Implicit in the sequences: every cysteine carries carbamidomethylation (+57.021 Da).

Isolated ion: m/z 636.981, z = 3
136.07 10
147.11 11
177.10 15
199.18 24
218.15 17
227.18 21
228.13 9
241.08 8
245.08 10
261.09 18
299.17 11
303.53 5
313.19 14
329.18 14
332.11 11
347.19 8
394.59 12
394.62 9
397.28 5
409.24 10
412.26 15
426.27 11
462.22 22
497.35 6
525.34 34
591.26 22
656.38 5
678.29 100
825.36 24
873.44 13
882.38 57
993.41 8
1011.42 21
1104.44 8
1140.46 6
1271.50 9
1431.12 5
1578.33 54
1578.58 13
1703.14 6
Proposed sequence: LLVQAIMEEGFSEDEAK (prob. 0.99)
PTMs: none
Monoisotopic mass: 1907.9186 Da
Matched intensity: 72%
Cleavages seen: 13 of 16
Taxon: Schistosoma mansoni
Precursor neutral mass: 1907.921 Da
Order taken from the database: V3-A5
Peak assignments: y1 (147.11) | y2 (218.15) | y3 (347.19) | y4 (462.22) | y5 (591.26) | y6 (678.29) | y7 (825.36) | y8 (882.38) | y9 (1011.42) | y10 (1140.46) | y11 (1271.50) | b2 (227.18) | b5 (525.34) | y3-H2O (329.18) | y9-H2O (993.41) | a2 (199.18) | a5 (497.35) | internal VQ (228.13) | internal ED (245.08) | internal ME (261.09) | internal VQA (299.17) | internal QAI (313.19) | internal SED (332.11) | internal LVQA (412.26)

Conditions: The sample was prepared from Schistosoma mansoni. Experimental condition: material: esophageal fragment; time: adult, 45 days after mouse infection. Enzyme: trypsin.